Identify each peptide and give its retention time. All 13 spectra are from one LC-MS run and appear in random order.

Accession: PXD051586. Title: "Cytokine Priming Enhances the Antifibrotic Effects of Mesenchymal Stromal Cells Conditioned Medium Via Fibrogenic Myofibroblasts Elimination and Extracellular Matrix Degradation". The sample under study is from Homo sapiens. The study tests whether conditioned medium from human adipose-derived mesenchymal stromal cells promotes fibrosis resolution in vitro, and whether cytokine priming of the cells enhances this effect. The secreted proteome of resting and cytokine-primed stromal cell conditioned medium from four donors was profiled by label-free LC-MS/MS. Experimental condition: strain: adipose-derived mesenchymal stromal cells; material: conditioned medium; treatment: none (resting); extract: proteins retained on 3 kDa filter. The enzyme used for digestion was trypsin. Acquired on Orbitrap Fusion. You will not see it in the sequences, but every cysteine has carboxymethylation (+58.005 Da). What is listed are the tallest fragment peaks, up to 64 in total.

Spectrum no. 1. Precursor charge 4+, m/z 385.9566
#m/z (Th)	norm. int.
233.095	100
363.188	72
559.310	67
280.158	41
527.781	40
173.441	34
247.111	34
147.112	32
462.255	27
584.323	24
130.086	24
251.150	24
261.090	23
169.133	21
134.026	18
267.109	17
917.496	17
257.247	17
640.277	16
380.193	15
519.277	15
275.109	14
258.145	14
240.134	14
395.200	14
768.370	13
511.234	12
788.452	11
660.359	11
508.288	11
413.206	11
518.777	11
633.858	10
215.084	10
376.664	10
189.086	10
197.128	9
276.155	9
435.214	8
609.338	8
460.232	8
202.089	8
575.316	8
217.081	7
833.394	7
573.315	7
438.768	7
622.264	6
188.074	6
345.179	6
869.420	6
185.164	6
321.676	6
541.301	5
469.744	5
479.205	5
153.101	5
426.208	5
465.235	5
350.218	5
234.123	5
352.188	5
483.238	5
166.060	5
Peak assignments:
mz,ion
130.086,y1-NH3
147.112,y1
169.133,internal-PV-CO
189.086,internal-SE-CO
197.128,internal-PV
217.081,internal-SE
233.095,internal-CV-CO
247.111,a2
251.150,internal-LH
258.145,y2-H2O
261.090,internal-CV
267.109,internal-HE
275.109,b2
276.155,y2
280.158,y5(2+)
321.676,y6-H2O(2+)
345.179,y3-H2O
350.218,internal-VLH
352.188,y9(3+)
363.188,y3
380.193,internal-LHE
413.206,internal-PVSE
462.255,y4
483.238,b8-NH3(2+)
508.288,internal-LHEK
511.234,internal-CVLH
518.777,y9-H2O(2+)
527.781,y9(2+)
541.301,y5-H2O
559.310,y5
575.316,y10-H2O(2+)
584.323,y10(2+)
633.858,y11(2+)
660.359,y6
788.452,y7
917.496,y8
Candidate: LCVLHEKTPVSEK (0.99)
RT (min): 27.1

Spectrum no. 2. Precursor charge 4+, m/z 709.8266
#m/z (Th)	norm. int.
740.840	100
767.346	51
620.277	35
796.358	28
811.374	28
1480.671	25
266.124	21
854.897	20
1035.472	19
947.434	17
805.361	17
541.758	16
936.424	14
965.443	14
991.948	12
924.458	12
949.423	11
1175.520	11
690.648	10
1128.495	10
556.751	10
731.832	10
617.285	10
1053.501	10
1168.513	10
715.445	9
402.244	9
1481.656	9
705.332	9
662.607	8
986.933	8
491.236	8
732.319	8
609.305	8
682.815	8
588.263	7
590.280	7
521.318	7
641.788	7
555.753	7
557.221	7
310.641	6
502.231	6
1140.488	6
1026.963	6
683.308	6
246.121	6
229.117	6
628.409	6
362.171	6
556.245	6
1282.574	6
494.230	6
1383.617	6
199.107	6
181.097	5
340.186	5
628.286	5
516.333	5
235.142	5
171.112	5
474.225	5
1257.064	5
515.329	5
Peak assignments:
mz,ion
171.112,internal-PT-CO
181.097,internal-PT-H2O
199.107,internal-PT
229.117,internal-VE
246.121,b4(2+)
266.124,b2
310.641,b5(2+)
362.171,internal-PTY
474.225,b8-H2O(2+)
491.236,b4
494.230,y12(3+)
502.231,internal-PQEF
521.318,y4
555.753,b9-H2O(2+)
556.245,b9-NH3(2+)
557.221,internal-PTNDE
590.280,internal-PTYVE
620.277,b5
641.788,y10(2+)
683.308,y11-H2O(2+)
690.648,y17(3+)
731.832,y12-H2O(2+)
732.319,y12-NH3(2+)
740.840,y12(2+)
767.346,b6
796.358,y13-H2O(2+)
805.361,y13(2+)
811.374,y6
854.897,y14(2+)
924.458,y7
936.424,y15(2+)
947.434,b8-H2O
965.443,b8
1026.963,y17-NH3(2+)
1035.472,y17(2+)
1053.501,y8
1282.574,y10
1383.617,y11
1480.671,y12
Candidate: HQPQEFPTYVEPTNDEICEAFRK (0.99)
RT (min): 73.2

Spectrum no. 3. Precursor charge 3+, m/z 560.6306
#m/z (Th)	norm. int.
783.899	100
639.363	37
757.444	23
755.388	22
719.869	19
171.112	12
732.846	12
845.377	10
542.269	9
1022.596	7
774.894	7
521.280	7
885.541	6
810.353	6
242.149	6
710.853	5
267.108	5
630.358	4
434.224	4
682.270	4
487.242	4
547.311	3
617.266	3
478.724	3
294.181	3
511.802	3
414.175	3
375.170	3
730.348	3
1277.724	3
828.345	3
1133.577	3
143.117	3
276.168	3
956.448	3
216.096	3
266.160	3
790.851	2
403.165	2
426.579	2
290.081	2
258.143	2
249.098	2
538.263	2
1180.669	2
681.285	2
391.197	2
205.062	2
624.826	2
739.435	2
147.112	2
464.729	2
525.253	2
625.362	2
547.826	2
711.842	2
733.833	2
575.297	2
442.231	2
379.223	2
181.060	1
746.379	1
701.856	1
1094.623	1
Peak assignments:
mz,ion
143.117,a2
147.112,y1
171.112,b2
242.149,b3
258.143,y2-H2O
266.160,internal-HK
290.081,internal-GAC
375.170,a4
379.223,y7(2+)
403.165,b4
434.224,y4
511.802,y9(2+)
521.280,internal-PSAHK
547.311,y5
630.358,y12-H2O(2+)
639.363,y12(2+)
719.869,y13(2+)
739.435,y7-H2O
746.379,y14-H2O(2+)
755.388,y14(2+)
757.444,y7
774.894,y15-H2O(2+)
783.899,y15(2+)
885.541,y8
1022.596,y9
1133.577,b11
1180.669,y11
1277.724,y12
Candidate: IGACPSAHKPLLGTEK (0.99)
RT (min): 21.8

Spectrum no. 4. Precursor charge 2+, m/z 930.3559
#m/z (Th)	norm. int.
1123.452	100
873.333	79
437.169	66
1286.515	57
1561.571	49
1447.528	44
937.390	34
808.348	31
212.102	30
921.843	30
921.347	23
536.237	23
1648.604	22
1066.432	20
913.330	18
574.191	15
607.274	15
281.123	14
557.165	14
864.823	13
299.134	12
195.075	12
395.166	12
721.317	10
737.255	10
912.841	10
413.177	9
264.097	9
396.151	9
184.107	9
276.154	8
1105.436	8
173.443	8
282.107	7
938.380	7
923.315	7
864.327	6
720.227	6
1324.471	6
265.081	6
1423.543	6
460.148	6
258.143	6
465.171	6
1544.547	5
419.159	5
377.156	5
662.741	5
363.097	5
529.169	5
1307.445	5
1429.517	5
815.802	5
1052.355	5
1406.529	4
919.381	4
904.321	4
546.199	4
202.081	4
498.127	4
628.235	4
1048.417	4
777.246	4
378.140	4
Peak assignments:
mz,ion
184.107,a2
195.075,b2-NH3
202.081,internal-SN
212.102,b2
258.143,y2-H2O
276.154,y2
281.123,b3-H2O
282.107,b3-NH3
299.134,b3
363.097,internal-SNC
395.166,b4-H2O
396.151,b4-NH3
413.177,b4
419.159,y3-H2O
437.169,y3
460.148,internal-PSNC
536.237,y4
546.199,a5
557.165,b5-NH3
574.191,b5
607.274,y5
720.227,b6-NH3
721.317,y6
737.255,b6
777.246,b7-NH3
808.348,y7
815.802,y14-H2O(2+)
864.327,y15-H2O(2+)
864.823,y15-NH3(2+)
873.333,y15(2+)
919.381,y8-H2O
921.347,prec-H2O(2+)
921.843,prec-NH3(2+)
923.315,b8
937.390,y8
1048.417,y9-H2O
1052.355,b9
1066.432,y9
1105.436,y10-H2O
1123.452,y10
1286.515,y11
1307.445,b12-NH3
1324.471,b12
1423.543,b13
1429.517,y12-H2O
1447.528,y12
1544.547,y13-NH3
1561.571,y13
1648.604,y14
Candidate: NPSNCYGEESNAVCEK (0.99)
RT (min): 31.0

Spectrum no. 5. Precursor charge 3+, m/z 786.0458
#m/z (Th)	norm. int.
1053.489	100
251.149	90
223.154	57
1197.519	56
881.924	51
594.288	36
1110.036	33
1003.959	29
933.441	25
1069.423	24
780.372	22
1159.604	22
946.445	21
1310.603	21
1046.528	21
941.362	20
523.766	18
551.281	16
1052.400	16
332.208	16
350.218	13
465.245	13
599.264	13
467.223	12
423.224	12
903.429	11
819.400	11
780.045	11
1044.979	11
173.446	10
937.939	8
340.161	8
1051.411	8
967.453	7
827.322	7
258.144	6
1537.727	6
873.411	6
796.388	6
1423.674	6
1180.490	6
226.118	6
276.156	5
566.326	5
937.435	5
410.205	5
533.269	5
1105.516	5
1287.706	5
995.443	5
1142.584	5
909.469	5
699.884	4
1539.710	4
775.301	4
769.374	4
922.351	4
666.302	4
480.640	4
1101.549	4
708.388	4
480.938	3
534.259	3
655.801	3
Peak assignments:
mz,ion
223.154,a2
226.118,internal-PQ
251.149,b2
258.144,y2-H2O
276.156,y2
332.208,b3-H2O
340.161,internal-PQN
350.218,b3
410.205,b7(2+)
423.224,y3
465.245,b4
467.223,b8(2+)
523.766,b9(2+)
533.269,y4-H2O
534.259,y4-NH3
551.281,y4
566.326,internal-PQNLI
594.288,b5
599.264,y9(2+)
655.801,y10(2+)
666.302,y5
708.388,b12(2+)
769.374,y12(2+)
780.045,prec-H2O(3+)
780.372,prec-NH3(3+)
819.400,b7
827.322,y6
873.411,y14-NH3(2+)
881.924,y14(2+)
903.429,b15(2+)
933.441,b8
937.435,y15-H2O(2+)
937.939,y15-NH3(2+)
941.362,y7
946.445,y15(2+)
967.453,b16(2+)
995.443,y16-NH3(2+)
1003.959,y16(2+)
1044.979,y17-NH3(2+)
1046.528,b9
1051.411,y8-H2O
1052.400,y8-NH3
1053.489,y17(2+)
1069.423,y8
1105.516,b18(2+)
1110.036,y18(2+)
1142.584,b10-NH3
1159.604,b10
1180.490,y9-NH3
1197.519,y9
1287.706,b11
1310.603,y10
1423.674,y11
1537.727,y12
Candidate: HLVDEPQNLIKQNCDQFEK (0.99)
RT (min): 55.4

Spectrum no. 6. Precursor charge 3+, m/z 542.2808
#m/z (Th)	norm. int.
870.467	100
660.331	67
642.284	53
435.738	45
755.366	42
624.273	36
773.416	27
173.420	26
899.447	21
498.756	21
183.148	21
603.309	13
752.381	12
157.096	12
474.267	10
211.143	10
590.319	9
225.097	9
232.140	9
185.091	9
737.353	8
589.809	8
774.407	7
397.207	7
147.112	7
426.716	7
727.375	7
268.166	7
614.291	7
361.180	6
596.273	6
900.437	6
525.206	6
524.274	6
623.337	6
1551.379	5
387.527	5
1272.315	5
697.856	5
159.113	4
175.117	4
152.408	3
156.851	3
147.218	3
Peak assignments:
mz,ion
175.117,y1
183.148,internal-LP-CO
211.143,internal-LP
225.097,b2
232.140,y2
268.166,internal-PLG
361.180,y3
397.207,internal-PLGE
426.716,b9(2+)
435.738,y8(2+)
474.267,y4
525.206,b6-H2O
603.309,y5
614.291,a7
624.273,b7-H2O
642.284,b7
660.331,y6
727.375,a8
737.353,b8-H2O
755.366,b8
773.416,y7
870.467,y8
Candidate: SHSSGSVLPLGELEGR (0.99)
RT (min): 54.5

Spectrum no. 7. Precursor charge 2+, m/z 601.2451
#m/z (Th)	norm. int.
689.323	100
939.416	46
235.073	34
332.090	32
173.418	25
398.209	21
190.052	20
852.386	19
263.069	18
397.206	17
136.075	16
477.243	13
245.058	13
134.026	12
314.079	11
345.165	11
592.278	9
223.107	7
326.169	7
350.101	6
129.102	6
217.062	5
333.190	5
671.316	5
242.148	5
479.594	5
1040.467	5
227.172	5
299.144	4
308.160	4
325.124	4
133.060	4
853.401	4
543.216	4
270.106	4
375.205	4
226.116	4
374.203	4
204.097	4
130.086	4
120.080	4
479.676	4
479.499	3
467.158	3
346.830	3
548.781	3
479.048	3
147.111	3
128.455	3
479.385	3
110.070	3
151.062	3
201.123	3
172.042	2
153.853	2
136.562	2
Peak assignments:
mz,ion
129.102,y1-H2O
130.086,y1-NH3
134.026,a1
136.075,immonium Y
147.111,y1
235.073,a2
245.058,b2-H2O
263.069,b2
270.106,internal-PDG
332.090,b3-H2O
333.190,y2
345.165,y6(2+)
350.101,b3
477.243,y4
543.216,internal-PDGSW
671.316,y6-H2O
689.323,y6
852.386,y7
939.416,y8
1040.467,y9
Candidate: CTSYPDGSWK (0.99)
RT (min): 40.8

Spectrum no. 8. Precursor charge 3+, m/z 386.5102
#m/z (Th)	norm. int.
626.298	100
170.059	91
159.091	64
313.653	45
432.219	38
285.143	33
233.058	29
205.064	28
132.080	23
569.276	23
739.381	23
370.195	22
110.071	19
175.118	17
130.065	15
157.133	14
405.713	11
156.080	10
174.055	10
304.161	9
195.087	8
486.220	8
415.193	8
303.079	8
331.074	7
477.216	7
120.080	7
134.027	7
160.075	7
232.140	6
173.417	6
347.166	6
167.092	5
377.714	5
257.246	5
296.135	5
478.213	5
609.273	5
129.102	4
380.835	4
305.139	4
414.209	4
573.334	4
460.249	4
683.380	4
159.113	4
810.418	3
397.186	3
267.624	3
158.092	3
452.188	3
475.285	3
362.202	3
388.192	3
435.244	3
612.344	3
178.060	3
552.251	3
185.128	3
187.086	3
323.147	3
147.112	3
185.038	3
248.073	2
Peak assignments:
mz,ion
110.071,immonium H
157.133,internal-AI-CO
158.092,y1-NH3
159.091,immonium W
167.092,internal-GH-CO
175.118,y1
185.128,internal-AI
195.087,internal-GH
205.064,internal-CA-CO
233.058,internal-CA
285.143,y4(2+)
304.161,y2
305.139,y5-NH3(2+)
313.653,y5(2+)
323.147,internal-GHQ
370.195,y6(2+)
380.835,prec-NH3(3+)
405.713,y7(2+)
414.209,y3-H2O
415.193,y3-NH3
432.219,y3
452.188,internal-GHQE
477.216,y8-H2O(2+)
486.220,y8(2+)
552.251,y4-NH3
569.276,y4
609.273,y5-NH3
626.298,y5
739.381,y6
810.418,y7
Candidate: WCAIGHQER (0.99)
RT (min): 22.8

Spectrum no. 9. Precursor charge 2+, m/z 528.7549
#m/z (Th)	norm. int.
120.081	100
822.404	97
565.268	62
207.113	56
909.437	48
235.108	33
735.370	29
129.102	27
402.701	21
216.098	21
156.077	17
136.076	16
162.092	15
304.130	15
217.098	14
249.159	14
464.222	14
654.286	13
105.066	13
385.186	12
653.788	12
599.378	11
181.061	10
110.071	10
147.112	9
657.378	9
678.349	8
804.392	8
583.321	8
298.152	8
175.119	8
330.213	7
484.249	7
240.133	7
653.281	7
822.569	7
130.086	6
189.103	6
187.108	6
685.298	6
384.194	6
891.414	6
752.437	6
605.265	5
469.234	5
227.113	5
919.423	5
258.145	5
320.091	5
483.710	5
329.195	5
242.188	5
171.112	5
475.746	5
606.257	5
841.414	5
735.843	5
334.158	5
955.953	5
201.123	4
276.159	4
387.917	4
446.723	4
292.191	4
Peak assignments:
mz,ion
120.081,immonium F
129.102,y1-H2O
130.086,y1-NH3
147.112,y1
171.112,internal-GI
207.113,a2
217.098,b2-H2O
235.108,b2
240.133,internal-SGI-H2O
258.145,internal-SGI
304.130,b3-H2O
320.091,internal-TGC
402.701,y8-H2O(2+)
464.222,y4
565.268,y5
678.349,y6
735.370,y7
804.392,y8-H2O
822.404,y8
909.437,y9
Candidate: FSSGITGCVK (0.99)
RT (min): 36.1

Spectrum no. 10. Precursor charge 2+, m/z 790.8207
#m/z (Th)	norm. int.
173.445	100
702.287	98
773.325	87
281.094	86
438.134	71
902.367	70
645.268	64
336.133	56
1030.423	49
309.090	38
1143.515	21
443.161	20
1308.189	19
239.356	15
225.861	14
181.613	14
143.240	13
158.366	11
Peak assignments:
mz,ion
281.094,a2
309.090,b2
336.133,y2
438.134,b3
645.268,y5
702.287,y6
773.325,y7
902.367,y8
1030.423,y9
1143.515,y10
Candidate: CFELQEAGPPDCR (0.99)
RT (min): 65.4

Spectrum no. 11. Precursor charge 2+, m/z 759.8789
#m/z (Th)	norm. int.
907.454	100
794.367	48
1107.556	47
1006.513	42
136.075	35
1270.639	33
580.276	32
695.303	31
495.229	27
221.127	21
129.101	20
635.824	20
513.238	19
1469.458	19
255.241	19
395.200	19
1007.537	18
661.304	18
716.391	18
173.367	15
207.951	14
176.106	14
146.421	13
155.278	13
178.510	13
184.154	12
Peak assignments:
mz,ion
129.101,y1-H2O
136.075,immonium Y
221.127,a2
495.229,b4-H2O
513.238,b4
580.276,y5
635.824,y11(2+)
695.303,y6
794.367,y7
907.454,y8
1006.513,y9
1107.556,y10
1270.639,y11
Candidate: FTYTVLVDGCSKK (0.99)
RT (min): 54.2

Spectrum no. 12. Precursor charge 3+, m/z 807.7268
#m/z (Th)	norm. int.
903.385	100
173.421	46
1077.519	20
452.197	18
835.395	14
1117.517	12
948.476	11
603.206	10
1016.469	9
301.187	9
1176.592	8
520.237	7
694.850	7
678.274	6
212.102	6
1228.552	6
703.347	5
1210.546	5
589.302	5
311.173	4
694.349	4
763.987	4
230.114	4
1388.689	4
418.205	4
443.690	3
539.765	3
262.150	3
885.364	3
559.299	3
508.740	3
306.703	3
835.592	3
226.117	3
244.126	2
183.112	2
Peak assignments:
mz,ion
212.102,internal-QT-H2O
226.117,b2-H2O
230.114,internal-QT
244.126,b2
301.187,y3
418.205,b7(2+)
443.690,y8-NH3(2+)
452.197,y8(2+)
508.740,y9(2+)
520.237,b4
603.206,internal-PQTCD
678.274,y6
694.349,b12-H2O(2+)
694.850,b12-NH3(2+)
703.347,b12(2+)
835.395,b7
885.364,y8-H2O
903.385,y8
948.476,b8
1016.469,y9
1077.519,b9
1117.517,y10
1176.592,b10
1228.552,y11-NH3
1388.689,b12-NH3
Candidate: KDEFPFALEVQTLPQTCDGPK (0.99)
RT (min): 97.0

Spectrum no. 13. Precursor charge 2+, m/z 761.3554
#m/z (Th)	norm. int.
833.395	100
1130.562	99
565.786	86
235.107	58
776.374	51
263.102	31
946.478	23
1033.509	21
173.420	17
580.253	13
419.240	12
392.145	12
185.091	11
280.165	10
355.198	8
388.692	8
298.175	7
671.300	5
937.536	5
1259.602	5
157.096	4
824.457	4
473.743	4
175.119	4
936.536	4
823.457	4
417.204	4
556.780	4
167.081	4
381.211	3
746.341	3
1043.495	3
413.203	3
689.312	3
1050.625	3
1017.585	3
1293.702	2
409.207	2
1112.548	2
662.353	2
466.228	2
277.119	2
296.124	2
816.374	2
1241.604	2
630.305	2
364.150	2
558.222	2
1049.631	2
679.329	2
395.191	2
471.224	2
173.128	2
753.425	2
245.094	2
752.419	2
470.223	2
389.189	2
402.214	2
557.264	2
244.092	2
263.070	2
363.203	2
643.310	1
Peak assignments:
mz,ion
157.096,internal-PS-CO
167.081,internal-PS-H2O
175.119,y1
185.091,internal-PS
235.107,a2
245.094,b2-H2O
263.102,b2
277.119,internal-FE
280.165,internal-PSL-H2O
298.175,internal-PSL
355.198,internal-PSLG
364.150,a3
388.692,y6(2+)
392.145,b3
402.214,y3-NH3
417.204,y7(2+)
419.240,y3
473.743,y8(2+)
556.780,y10-H2O(2+)
558.222,b5-H2O
565.786,y10(2+)
580.253,y4
630.305,y11(2+)
671.300,b6-H2O
679.329,y5
689.312,b6
746.341,b7
776.374,y6
816.374,y7-NH3
833.395,y7
946.478,y8
1033.509,y9
1112.548,y10-H2O
1130.562,y10
1241.604,y11-H2O
1259.602,y11
Candidate: DFEPSLGPVCPFR (0.99)
RT (min): 99.7